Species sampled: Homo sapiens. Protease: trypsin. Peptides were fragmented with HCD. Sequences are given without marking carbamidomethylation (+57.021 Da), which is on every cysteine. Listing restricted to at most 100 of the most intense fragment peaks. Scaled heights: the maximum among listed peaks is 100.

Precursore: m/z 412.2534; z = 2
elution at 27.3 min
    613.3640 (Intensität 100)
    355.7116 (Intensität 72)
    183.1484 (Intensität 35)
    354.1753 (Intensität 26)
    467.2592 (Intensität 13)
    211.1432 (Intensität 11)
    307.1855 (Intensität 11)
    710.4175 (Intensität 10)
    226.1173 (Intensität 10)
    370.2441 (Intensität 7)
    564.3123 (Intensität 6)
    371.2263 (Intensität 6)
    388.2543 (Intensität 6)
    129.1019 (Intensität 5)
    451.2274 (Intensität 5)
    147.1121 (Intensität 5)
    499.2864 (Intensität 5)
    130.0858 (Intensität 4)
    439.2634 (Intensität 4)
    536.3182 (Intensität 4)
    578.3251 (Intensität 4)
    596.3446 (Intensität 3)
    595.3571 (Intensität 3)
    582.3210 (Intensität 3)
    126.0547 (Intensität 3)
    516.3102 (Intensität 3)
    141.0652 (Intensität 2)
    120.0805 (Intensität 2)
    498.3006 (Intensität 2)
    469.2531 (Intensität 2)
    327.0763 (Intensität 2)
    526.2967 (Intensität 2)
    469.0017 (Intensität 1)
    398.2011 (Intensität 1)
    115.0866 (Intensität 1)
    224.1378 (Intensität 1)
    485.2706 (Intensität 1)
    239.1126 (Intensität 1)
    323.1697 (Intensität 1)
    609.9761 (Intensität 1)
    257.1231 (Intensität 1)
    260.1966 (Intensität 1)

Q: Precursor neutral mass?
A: (m/z − 1.00728) × 2 = 822.492 Da.

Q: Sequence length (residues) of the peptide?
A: Residue count: 7.

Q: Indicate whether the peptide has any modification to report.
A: Nope.

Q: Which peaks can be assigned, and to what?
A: y1 +K (147.1121); y2 +I (260.1966); y3 +Q (388.2543); y4 +Q (516.3102); y5 +P (613.3640); y5(2+) (307.1855); y6 +P (710.4175); y6(2+) (355.7116); b2 +LP (211.1432); b5 +PQQ (564.3123); y1-H2O (129.1019); y1-NH3 (130.0858); y3-H2O (370.2441); y3-NH3 (371.2263); y4-H2O (498.3006); y4-NH3 (499.2864); a2 (183.1484); a5 (536.3182); internal PQ (226.1173); internal QQ (257.1231); internal PPQ (323.1697); internal PQQ (354.1753); internal PPQQ (451.2274); internal PQQI (467.2592)

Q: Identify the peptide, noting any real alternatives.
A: LPPQQIK, confident, 99%

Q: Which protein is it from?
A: Protein lin-54 homolog (LIN54, Q6MZP7), residues 178 to 184.

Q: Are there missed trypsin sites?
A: No.

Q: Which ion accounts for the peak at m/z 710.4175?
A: m/z 710.4175: y6, the last 6 residues (PPQQIK), charge 1+.

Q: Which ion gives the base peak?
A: m/z 613.3640 is labelled y5, which refers to the last 5 residues (PQQIK), charge 1+.